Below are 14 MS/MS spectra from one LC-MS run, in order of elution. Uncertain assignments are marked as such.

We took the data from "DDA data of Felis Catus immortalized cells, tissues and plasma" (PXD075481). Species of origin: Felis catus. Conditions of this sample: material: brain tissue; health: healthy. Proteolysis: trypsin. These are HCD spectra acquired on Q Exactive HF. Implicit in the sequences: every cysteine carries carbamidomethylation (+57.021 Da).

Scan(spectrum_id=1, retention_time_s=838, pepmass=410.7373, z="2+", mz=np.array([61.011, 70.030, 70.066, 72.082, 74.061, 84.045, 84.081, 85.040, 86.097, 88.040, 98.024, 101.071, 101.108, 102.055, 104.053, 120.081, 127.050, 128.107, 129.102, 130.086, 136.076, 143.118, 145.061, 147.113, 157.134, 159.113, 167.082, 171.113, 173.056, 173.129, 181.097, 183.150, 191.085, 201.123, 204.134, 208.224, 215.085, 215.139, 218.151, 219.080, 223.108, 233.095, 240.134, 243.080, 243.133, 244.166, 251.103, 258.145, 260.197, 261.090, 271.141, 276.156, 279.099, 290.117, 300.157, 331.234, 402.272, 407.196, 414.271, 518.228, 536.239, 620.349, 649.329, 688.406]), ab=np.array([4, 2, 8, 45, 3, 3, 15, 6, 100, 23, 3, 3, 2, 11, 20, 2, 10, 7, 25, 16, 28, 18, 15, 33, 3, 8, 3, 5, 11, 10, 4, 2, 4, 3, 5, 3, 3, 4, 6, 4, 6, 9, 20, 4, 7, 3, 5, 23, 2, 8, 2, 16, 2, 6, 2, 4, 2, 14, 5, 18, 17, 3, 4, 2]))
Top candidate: VTSMALAK [0.70]; or none of these [0.30]
Peak annotations: 147.113 y1; 218.151 y2; 331.234 y3; 402.272 y4; 620.349 y6; 201.123 b2; 129.102 y1-H2O; 130.086 y1-NH3; 173.129 a2; 290.117 int. SMA; 72.082 immonium V; 74.061 immonium T; 84.081 immonium K-NH3; 86.097 immonium L/I; 101.108 immonium K; 104.053 immonium M

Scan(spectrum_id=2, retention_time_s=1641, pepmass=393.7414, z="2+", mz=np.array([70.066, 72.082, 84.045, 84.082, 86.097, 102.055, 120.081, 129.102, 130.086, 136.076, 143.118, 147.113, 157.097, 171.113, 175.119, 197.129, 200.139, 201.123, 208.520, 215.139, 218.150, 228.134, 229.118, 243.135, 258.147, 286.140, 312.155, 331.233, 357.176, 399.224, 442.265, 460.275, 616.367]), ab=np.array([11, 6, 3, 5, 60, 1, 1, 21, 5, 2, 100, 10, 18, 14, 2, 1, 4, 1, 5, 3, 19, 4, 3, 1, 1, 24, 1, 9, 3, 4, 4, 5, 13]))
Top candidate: GLGVEIAK [0.95]
Peak annotations: 147.113 y1; 218.150 y2; 331.233 y3; 460.275 y4; 616.367 y6; 171.113 b2; 228.134 b3; 129.102 y1-H2O; 130.086 y1-NH3; 201.123 y2-NH3; 442.265 y4-H2O; 143.118 a2; 200.139 a3; 157.097 int. GV; 215.139 int. EI-CO; 229.118 int. VE; 243.135 int. EI; 286.140 int. GVE; 399.224 int. LGVE; 72.082 immonium V; 84.045 immonium E-H2O; 84.082 immonium K-NH3; 86.097 immonium L/I; 102.055 immonium E

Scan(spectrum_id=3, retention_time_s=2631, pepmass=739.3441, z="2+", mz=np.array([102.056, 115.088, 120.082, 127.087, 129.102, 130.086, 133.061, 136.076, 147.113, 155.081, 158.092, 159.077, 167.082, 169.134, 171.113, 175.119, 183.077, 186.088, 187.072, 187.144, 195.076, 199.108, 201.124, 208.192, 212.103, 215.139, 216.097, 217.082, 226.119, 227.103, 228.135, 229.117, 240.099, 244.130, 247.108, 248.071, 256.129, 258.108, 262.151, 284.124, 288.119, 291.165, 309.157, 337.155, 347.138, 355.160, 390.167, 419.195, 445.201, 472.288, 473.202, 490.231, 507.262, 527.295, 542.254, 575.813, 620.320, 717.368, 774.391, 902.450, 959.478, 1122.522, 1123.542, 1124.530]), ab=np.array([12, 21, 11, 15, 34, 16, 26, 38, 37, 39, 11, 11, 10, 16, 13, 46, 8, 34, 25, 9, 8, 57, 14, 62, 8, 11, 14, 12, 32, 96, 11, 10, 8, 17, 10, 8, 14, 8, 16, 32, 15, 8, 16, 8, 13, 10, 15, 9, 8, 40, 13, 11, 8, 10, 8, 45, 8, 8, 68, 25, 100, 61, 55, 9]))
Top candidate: unknown

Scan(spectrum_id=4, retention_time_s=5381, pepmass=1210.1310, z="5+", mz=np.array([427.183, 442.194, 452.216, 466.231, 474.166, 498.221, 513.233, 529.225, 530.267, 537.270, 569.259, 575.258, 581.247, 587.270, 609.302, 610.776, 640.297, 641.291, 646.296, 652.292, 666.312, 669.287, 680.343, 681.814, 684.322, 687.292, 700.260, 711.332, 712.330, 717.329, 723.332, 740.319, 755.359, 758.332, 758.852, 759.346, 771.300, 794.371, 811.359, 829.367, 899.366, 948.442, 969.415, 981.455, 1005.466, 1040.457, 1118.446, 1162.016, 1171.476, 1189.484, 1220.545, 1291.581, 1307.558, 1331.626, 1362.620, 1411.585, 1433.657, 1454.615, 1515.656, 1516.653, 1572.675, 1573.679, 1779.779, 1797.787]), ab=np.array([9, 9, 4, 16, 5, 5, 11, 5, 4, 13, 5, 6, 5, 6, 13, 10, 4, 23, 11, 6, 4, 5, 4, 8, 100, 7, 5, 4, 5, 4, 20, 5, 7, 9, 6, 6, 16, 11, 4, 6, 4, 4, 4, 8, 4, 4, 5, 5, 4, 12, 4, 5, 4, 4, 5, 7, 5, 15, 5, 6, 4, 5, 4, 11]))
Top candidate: no reliable match

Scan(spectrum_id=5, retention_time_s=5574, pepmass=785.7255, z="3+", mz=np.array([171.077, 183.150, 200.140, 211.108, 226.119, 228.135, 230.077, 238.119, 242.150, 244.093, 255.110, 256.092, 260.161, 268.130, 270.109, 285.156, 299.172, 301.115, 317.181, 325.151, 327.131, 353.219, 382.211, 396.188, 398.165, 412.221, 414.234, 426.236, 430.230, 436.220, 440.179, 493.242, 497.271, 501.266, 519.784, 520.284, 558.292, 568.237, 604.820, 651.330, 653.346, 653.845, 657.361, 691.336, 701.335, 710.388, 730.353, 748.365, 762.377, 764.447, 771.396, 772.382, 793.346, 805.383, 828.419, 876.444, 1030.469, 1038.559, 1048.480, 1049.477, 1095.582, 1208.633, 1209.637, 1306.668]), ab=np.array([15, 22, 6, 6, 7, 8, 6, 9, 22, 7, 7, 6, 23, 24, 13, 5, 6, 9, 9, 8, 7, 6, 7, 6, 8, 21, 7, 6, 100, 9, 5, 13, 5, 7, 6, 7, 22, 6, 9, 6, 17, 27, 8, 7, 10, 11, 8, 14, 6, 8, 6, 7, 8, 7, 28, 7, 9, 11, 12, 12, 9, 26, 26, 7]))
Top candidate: unidentified

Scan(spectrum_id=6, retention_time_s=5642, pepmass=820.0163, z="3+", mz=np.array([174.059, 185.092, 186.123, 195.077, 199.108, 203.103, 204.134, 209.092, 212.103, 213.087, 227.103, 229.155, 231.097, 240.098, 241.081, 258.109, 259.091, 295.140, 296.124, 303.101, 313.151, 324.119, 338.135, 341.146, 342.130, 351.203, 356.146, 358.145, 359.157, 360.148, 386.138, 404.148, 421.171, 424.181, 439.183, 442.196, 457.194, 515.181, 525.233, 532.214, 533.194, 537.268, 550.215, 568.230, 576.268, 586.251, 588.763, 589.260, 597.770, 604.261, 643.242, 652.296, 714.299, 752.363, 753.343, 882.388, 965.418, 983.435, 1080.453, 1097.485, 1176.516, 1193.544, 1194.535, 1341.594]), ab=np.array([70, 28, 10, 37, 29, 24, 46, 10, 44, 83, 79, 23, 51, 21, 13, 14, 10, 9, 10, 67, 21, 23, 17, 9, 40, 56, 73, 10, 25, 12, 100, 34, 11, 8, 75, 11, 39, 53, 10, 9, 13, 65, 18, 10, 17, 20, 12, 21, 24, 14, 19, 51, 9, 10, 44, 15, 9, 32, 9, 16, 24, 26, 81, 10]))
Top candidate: no reliable match

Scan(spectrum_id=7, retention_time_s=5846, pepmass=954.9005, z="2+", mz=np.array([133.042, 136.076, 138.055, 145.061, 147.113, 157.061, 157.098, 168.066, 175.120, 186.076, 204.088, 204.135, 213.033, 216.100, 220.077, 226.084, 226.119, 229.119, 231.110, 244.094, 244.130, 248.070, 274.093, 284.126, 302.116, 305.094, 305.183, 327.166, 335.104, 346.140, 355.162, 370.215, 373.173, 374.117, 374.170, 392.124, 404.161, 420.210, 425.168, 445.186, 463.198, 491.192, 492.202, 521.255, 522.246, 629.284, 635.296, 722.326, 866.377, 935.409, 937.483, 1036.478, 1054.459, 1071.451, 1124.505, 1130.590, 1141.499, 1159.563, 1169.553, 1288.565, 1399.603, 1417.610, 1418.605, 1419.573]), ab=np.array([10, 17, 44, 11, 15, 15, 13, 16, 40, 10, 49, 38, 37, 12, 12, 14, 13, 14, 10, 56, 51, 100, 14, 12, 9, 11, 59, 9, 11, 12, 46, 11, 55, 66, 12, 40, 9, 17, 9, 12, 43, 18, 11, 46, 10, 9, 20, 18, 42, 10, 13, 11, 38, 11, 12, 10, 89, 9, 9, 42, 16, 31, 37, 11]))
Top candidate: not identified

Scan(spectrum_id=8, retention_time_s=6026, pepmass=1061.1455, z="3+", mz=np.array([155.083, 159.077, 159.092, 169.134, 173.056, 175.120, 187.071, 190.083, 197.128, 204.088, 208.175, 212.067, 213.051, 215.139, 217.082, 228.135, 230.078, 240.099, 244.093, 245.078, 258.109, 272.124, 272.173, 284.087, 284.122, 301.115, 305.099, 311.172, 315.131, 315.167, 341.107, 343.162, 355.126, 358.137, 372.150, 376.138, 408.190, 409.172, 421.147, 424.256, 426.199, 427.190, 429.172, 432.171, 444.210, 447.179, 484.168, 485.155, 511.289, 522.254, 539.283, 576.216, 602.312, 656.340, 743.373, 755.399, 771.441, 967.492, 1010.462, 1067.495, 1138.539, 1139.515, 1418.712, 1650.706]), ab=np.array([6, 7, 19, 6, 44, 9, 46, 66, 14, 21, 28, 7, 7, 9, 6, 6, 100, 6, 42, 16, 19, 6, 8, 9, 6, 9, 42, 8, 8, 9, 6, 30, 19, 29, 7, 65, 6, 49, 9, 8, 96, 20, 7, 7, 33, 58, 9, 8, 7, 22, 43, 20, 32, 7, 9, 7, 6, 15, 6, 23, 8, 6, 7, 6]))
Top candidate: [Acetyl]-MMAAEAGSEEGGPVTAGAAGGGAAAGSSAYPAVCR [0.90]
Protein: RAS p21 protein activator 1 (RASA1, A0ABI7YJ54)
Peak annotations: 175.120 y1; 602.312 y5; 1010.462 y9; 1067.495 y10; 1138.539 y11; 305.099 b2; 376.138 b3; 447.179 b4; 576.216 b5; 240.099 int. EAG-H2O; 244.093 int. EGG; 258.109 int. EAG; 272.124 int. AAE; 311.172 int. GGPV; 343.162 int. AAEA; 409.172 int. SSAY

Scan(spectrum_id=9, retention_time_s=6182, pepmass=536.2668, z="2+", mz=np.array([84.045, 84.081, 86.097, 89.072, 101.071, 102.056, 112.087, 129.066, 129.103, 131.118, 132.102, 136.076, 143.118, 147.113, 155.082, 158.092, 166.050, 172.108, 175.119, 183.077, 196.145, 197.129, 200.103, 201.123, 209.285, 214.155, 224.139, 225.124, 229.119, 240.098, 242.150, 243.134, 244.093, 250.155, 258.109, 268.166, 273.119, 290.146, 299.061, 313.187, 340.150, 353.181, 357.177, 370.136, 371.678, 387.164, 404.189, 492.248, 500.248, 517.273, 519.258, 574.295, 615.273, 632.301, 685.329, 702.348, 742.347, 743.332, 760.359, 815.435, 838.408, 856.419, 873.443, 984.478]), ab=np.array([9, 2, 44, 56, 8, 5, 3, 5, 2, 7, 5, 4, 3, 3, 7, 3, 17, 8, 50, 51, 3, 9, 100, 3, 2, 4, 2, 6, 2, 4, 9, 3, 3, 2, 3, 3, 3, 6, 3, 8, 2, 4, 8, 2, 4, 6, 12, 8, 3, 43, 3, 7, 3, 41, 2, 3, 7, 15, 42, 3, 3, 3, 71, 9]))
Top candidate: no reliable match

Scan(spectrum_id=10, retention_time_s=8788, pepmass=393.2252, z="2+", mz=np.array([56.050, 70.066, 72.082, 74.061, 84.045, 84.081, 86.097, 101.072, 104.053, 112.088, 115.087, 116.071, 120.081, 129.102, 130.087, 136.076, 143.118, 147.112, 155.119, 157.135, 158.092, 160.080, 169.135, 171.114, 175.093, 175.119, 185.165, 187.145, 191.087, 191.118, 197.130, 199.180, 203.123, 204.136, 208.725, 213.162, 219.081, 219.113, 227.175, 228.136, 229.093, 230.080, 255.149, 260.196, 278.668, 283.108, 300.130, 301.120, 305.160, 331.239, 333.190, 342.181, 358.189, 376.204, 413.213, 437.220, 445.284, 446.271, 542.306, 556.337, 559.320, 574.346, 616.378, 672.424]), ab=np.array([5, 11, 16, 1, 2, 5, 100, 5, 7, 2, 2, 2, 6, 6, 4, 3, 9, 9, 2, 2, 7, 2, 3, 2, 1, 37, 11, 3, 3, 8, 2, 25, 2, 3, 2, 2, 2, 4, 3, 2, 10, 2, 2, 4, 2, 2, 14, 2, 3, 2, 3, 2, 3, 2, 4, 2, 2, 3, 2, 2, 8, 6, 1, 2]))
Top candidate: no confident match

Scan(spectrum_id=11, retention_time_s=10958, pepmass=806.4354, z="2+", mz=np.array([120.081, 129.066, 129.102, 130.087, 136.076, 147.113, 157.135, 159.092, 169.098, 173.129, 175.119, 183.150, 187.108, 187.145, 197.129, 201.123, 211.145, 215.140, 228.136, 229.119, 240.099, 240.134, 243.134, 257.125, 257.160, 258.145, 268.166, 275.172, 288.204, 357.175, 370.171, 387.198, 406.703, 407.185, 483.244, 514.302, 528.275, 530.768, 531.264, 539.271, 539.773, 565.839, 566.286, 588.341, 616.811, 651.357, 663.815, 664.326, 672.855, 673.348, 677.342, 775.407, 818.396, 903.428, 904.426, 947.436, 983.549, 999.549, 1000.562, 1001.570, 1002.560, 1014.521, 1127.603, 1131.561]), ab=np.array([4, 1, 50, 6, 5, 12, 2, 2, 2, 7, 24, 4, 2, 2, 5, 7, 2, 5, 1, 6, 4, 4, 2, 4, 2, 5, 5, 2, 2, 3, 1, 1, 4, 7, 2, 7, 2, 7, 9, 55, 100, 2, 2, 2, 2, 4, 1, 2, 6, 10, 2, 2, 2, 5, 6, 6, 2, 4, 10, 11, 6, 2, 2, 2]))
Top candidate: VEQQLSHLDSSLQK [0.75]; or none of these [0.25]
Peak annotations: 147.113 y1; 275.172 y2; 677.342 y6; 1014.521 y9; 1127.603 y10; 229.119 b2; 357.175 b3; 129.102 y1-H2O; 130.087 y1-NH3; 257.160 y2-H2O; 258.145 y2-NH3; 387.198 y7-NH3²⁺; 201.123 a2

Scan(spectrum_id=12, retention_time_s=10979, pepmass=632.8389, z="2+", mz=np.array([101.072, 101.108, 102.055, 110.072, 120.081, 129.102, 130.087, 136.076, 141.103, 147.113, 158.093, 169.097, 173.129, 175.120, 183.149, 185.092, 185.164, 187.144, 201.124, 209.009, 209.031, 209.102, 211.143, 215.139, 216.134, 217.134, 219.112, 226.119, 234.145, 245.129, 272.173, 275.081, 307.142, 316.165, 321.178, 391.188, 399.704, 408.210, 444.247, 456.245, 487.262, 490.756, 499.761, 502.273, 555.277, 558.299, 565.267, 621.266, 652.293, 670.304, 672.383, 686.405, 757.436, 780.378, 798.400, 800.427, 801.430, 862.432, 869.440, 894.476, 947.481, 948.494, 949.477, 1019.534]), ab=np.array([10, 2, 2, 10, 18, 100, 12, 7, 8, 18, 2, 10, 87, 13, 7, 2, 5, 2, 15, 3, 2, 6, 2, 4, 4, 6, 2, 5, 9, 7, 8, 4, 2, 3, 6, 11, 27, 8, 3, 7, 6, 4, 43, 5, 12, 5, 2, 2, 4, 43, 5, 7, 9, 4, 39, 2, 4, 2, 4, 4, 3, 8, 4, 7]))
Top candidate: ELQHAALGGAAAR [0.60]; or none of these [0.40]
Peak annotations: 175.120 y1; 502.273 y6; 686.405 y8; 757.436 y9; 948.494 b10; 1019.534 b11; 158.093 y1-NH3; 102.055 a1; 215.139 a2; 101.072 immonium Q; 110.072 immonium H

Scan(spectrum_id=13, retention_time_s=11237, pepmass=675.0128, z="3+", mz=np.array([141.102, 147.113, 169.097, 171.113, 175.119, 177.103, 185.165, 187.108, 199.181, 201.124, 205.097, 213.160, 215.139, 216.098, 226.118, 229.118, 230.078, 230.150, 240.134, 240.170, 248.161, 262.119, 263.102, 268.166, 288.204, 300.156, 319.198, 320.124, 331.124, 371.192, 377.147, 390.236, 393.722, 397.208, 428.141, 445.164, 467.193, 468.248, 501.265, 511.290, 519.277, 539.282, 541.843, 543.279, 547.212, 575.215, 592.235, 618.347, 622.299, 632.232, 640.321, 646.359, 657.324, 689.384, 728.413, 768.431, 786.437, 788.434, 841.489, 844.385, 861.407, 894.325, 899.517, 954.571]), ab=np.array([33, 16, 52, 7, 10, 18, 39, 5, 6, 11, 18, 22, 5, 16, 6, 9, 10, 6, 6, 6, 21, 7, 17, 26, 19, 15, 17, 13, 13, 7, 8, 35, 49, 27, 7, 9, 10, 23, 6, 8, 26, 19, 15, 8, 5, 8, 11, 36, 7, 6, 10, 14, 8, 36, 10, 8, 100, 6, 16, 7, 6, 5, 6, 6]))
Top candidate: none found

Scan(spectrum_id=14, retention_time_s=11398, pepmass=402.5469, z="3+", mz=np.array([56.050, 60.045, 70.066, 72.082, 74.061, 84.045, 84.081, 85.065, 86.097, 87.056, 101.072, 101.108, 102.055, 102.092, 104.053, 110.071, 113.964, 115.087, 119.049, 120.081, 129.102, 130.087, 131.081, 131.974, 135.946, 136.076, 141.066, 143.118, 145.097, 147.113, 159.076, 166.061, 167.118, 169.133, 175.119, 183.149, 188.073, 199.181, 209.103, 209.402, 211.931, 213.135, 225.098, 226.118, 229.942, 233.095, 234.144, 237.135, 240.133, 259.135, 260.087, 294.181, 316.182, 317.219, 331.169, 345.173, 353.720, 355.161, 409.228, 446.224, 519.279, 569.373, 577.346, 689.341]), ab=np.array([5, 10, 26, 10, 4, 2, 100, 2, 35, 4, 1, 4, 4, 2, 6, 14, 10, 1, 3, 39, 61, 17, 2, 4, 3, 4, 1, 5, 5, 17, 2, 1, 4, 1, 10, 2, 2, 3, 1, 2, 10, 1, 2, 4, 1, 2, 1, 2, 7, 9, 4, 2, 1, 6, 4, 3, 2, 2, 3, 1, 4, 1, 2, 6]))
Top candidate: KMEKPQETSK [0.40]; or none of these [0.60]
Peak annotations: 147.113 y1; 74.061 y1²⁺; 234.144 y2; 689.341 y6; 345.173 y6²⁺; 409.228 y7²⁺; 129.102 y1-H2O; 130.087 y1-NH3; 446.224 y4-H2O; 101.108 a1; 60.045 immonium S; 70.066 immonium P; 84.045 immonium E-H2O; 84.081 immonium K-NH3; 101.072 immonium Q; 102.055 immonium E; 104.053 immonium M